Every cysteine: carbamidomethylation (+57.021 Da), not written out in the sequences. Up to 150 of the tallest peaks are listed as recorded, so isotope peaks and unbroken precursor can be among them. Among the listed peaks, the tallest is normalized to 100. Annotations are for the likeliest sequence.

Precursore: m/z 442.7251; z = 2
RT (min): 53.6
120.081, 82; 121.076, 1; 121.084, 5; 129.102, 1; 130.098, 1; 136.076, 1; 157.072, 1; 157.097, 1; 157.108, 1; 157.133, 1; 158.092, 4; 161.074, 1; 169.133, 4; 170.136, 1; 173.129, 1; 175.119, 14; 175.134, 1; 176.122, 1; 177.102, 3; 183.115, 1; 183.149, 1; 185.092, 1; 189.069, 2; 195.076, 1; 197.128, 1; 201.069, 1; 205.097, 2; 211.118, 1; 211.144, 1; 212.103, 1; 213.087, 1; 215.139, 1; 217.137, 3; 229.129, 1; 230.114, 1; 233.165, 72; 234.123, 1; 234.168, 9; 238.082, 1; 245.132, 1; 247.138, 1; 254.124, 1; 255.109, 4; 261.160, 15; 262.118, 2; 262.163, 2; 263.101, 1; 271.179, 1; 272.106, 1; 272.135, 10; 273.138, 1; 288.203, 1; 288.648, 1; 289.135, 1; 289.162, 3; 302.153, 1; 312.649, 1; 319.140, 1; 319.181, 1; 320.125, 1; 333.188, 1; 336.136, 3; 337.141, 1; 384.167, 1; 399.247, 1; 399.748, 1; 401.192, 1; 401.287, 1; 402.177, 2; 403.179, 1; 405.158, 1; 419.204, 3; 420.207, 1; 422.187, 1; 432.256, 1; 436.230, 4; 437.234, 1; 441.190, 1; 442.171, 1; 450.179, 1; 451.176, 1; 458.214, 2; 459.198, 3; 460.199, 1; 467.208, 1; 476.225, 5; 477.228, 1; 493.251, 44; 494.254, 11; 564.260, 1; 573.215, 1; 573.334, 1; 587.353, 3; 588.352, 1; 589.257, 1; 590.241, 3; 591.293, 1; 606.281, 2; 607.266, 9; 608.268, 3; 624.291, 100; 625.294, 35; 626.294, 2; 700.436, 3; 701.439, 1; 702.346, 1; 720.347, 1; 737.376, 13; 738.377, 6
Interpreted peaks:
- 624.291: y5
- 120.081: imm F
- 233.165: a2
- 493.251: y4
- 625.294: y5 M+1
- 261.160: b2
- 175.119: y1
- 737.376: y6
- 494.254: y4 M+1
- 272.135: y2-17
- 234.168: a2 M+1
- 607.266: y5-17
- 738.377: y6 M+1
- 121.084: imm F M+1
- 476.225: y4-17
- 436.230: y3
- 158.092: y1-17
- 608.268: y5-17 M+1
- 419.204: y3-17
- 217.137: int(LM-28)
- 289.162: y2
- 336.136: int(MGF)
- 177.102: int(GF-28)
- 189.069: int(MG)
- 626.294: y5 M+2
- 205.097: int(GF)
- 262.163: b2 M+1
- 262.118: int(FN)
- 450.179: int(MGFN)
- 319.140: int(GFN)
- 477.228: y4-17 M+1
- 273.138: y2-17 M+1
- 437.234: y3 M+1
- 245.132: int(LM)
- 157.108: y1-18
- 176.122: y1 M+1
- 302.153: int(LMG)
- 337.141: int(MGF) M+1
- 720.347: y6-17
- 312.649: y5(2+)
- 451.176: int(MGFN) M+1
- 420.207: y3-17 M+1
- 234.123: int(FN-28)
- 161.074: int(MG-28)
Candidate: FLMGFNR
Assignment confidence: 0.99
PTMs: none; Theoretical neutral mass: 883.4374 Da; Mass error: -2.0 ppm; Intensity explained: 90%; Cleavages seen: 6 of 6; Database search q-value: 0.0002; From protein: Decaprenyl diphosphate synthase (uppS, P9WFF7); Protein positions: 134-140; Residues whose order the peaks leave open: none

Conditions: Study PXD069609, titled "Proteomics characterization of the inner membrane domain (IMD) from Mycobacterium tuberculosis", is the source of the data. Organism of origin: Mycobacterium tuberculosis TBR27. Membrane domains of Mycobacterium tuberculosis were separated by sucrose density gradient into the inner membrane domain (IMD) and the conventional plasma membrane-cell wall fraction (PM-CW). Proteomes were compared in biological triplicates. A separate IP experiment used PyrD-HA to purify IMD vesicles, with wild-type as negative control. Experimental condition: material: inner membrane domain fraction; medium: Middlebrook 7H9 with OADC. For digestion, trypsin was used. Instrument: Q Exactive.